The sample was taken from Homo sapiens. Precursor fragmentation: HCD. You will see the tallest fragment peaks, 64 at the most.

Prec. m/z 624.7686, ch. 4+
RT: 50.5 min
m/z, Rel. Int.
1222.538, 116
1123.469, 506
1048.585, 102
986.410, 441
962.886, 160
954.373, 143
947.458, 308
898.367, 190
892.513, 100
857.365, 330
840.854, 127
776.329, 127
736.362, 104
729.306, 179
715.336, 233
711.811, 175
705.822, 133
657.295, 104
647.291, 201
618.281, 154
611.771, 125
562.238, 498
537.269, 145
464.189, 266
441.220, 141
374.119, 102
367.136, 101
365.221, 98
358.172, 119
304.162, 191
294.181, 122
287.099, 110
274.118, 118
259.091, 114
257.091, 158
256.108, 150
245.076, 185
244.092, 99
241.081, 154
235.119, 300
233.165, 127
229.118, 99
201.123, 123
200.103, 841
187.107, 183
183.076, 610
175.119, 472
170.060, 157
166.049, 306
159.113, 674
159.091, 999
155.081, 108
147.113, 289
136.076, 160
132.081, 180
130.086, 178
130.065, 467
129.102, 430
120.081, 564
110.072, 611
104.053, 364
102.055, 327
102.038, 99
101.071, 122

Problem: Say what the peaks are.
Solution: y1 = 175.119; y2 = 304.162; y3 = 441.220; y5 = 729.306; y6 = 857.365; y7 = 986.410; y8 = 1123.469; y8(2+) = 562.238; y9 = 1222.538; y9(2+) = 611.771; y10(2+) = 647.291; y11(2+) = 711.811; y12(2+) = 776.329; y13(2+) = 840.854; y14(2+) = 898.367; y15(2+) = 962.886; b2 = 200.103; y15-17(2+) = 954.373; b2-17 = 183.076; SV-28 internal = 159.113; SV internal = 187.107; VE-28 internal = 201.123; VE internal = 229.118; EE-18 internal = 241.081; ED internal = 245.076; WS-18 internal = 256.108; EE internal = 259.091; WS internal = 274.118; EDE internal = 374.119; immonium Q = 101.071; immonium E = 102.055; immonium H = 110.072; immonium W = 159.091

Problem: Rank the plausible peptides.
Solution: AQWSVEDEEEAVHEQC[Carbamidomethyl]QHER
Assignment confidence: secure

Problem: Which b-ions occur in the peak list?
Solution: b2.

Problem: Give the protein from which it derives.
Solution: Lymphocyte-specific protein 1 (LSP1, P33241), residues 21 to 40.

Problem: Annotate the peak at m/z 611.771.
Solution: The peak at m/z 611.771 belongs to y9(2+), i.e. the last 9 residues (VHEQCQHER), charge 2+.